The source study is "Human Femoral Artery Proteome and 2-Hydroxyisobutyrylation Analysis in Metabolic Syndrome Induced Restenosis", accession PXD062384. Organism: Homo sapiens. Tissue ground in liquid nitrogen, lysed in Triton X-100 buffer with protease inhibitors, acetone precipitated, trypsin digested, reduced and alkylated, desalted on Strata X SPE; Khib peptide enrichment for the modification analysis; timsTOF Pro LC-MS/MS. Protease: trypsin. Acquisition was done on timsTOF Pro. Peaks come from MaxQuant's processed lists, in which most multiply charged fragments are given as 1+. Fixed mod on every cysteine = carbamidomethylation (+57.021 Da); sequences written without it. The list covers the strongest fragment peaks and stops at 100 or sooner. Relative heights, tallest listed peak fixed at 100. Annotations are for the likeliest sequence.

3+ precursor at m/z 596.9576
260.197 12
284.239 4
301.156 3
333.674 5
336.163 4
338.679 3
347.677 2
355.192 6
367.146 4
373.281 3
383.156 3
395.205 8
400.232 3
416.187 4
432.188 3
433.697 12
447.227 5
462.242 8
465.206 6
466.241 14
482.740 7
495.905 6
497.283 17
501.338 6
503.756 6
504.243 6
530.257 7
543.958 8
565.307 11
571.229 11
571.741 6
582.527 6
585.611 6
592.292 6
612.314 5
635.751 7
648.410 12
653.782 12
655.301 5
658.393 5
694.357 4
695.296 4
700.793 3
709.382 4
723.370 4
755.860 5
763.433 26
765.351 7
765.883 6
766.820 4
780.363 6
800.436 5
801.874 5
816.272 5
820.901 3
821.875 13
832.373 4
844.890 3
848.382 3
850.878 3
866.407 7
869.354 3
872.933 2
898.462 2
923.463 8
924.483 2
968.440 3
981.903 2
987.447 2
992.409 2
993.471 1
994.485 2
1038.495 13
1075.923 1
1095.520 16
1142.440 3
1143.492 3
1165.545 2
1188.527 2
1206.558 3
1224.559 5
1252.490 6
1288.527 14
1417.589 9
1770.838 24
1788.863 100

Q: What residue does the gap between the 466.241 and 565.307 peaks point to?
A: A residue mass of 99.068, that of valine (V), matches the observed gap of 99.066.

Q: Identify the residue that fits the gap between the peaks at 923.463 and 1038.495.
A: The interval measures 115.032 and matches aspartate (D), residue mass 115.027.

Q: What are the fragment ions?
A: 260.20 = y2; 373.28 = y3; 501.34 = y4; 648.41 = y5; 763.43 = y6; 923.46 = y7; 462.24 = y7^2; 1038.50 = y8; 1095.52 = y9; 1224.56 = y10; 395.21 = b3; 466.24 = b4; 565.31 = b5; 694.36 = b6; 347.68 = b6^2; 866.41 = b8; 433.70 = b8^2; 571.23 = b10^2; 1288.53 = b11; 765.35 = b13^2; 821.88 = b14^2; 1206.56 = y10-18; 338.68 = b6-18^2; 848.38 = b8-18; 635.75 = b11-18^2; 1788.86 = precursor; 504.24 = int DFQL

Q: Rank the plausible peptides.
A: KEHAVEGDCDFQLLK
Reliability: 99%

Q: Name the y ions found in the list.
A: y2, y3, y4, y5, y6, y7, y8, y9 and y10.

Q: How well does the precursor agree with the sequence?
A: Referenced to the computed m/z of 596.9577, the error is -0.1 ppm.

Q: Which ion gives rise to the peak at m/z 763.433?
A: m/z 763.433 is labelled y6, which refers to the last 6 residues (DFQLLK), charge 1+.